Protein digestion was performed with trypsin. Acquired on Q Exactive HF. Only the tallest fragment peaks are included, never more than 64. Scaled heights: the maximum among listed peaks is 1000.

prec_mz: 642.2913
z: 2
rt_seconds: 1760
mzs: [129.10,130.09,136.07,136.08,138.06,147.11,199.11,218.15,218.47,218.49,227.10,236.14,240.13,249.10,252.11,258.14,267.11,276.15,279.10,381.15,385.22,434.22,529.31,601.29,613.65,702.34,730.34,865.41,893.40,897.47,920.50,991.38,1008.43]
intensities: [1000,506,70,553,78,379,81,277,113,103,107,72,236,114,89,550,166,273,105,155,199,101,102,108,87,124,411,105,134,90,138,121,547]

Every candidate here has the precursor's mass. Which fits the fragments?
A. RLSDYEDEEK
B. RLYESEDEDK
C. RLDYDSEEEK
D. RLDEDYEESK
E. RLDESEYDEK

Final answer: E, RLDESEYDEK.

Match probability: 0.99
Assigned peaks:
129.10,y1-18
130.09,y1-17
136.08,immonium Y
147.11,y1
258.14,y2-18
276.15,y2
279.10,internal-YD
385.22,b3
601.29,b5
702.34,a6
730.34,b6
893.40,b7
991.38,b8-17
1008.43,b8